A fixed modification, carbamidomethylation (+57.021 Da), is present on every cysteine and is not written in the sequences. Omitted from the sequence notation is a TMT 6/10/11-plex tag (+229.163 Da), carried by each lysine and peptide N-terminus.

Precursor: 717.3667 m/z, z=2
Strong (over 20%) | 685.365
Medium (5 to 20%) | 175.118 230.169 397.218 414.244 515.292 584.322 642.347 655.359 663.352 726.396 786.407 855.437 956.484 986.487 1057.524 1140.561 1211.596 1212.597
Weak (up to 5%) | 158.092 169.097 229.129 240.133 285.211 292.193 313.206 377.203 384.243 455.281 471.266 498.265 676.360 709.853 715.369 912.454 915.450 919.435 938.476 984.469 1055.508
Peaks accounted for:
* 175.12 = y1 +R
* 414.24 = y4 +PAA
* 515.29 = y5 +T
* 715.37 = y7 +AE
* 786.41 = y8 +A
* 915.45 = y9 +E
* 986.49 = y10 +A
* 1057.52 = y11 +A
* 377.20 = b1 +M(+15.99)
* 919.44 = b7
* 158.09 = y1-NH3
* 229.13 = y2-NH3
* 397.22 = y4-NH3
* 498.27 = y5-NH3
* 384.24 = b2-CH4SO
* 455.28 = b3-CH4SO
* 584.32 = b4-CH4SO
* 655.36 = b5-CH4SO
* 726.40 = b6-CH4SO
* 855.44 = b7-CH4SO
* 956.48 = b8-CH4SO
* 685.37 = p-CH4SO++
* 240.13 = int. PAA
* 230.17 = whole tag
Likeliest peptide: M(+15.99)AAEAAETPAAR 99%
Mods: oxidation on M1
Formula: C56[13C]4H101N16[15N]O21S
Monoisotopic mass: 1432.7183 Da
Precursor error: +0.4 ppm
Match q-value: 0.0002
From protein: Uncharacterized protein (CHLRE_01g009800v5, A8JCZ9)
Protein positions: 374-385
Species: Chlamydomonas reinhardtii
Measured neutral mass: 1432.719 Da
Residues the ladder does not order: A6-E7, P9-A11

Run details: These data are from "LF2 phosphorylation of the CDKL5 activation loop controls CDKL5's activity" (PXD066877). Species: Chlamydomonas reinhardtii. Sample details: method: TMT 6-plex, Q Exactive Plus. For digestion, trypsin was used. Fragment ions were generated by HCD.